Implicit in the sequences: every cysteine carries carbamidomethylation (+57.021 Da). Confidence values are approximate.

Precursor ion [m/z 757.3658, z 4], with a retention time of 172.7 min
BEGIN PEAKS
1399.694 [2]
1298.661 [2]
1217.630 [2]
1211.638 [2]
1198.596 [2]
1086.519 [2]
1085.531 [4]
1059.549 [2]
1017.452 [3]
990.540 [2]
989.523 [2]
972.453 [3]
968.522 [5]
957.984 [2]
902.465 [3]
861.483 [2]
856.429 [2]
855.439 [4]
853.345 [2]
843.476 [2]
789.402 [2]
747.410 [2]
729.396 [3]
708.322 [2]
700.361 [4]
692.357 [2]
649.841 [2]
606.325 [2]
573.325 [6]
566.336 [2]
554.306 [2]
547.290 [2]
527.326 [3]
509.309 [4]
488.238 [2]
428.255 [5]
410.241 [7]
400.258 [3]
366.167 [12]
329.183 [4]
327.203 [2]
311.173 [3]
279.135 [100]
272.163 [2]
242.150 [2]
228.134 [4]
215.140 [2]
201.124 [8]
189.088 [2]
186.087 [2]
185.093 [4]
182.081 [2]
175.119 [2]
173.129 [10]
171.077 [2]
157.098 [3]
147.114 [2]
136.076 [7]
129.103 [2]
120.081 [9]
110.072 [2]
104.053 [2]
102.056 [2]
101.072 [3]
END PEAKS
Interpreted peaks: 175.119 (y1), 554.306 (y4), 855.439 (y7), 968.522 (y8), 1211.638 (y11), 606.325 (y11²⁺), 1298.661 (y12), 649.841 (y12²⁺), 1399.694 (y13), 700.361 (y13²⁺), 902.465 (y17²⁺), 189.088 (b2), 853.345 (b9), 957.984 (y18-NH3²⁺), 171.077 (b2-H2O), 101.072 (immonium Q), 102.056 (immonium E), 104.053 (immonium M), 110.072 (immonium H), 120.081 (immonium F)
Candidates: {"STSTSSGNMEIQGFSLTSGSVLSDVHELR": 0.90}
Modified residues: none; Chemical formula: C125H204N36O49S; Precursor mass error: +1.4 ppm; Bonds covered: 10 of 28; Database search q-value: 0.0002; Protein: SON DNA and RNA binding protein (SON, A0A8V0YE42); Precursor neutral mass: 3025.434 Da

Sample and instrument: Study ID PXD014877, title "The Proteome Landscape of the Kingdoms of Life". The protease used was trypsin. The instrument in this experiment was Q Exactive; ions were fragmented by HCD.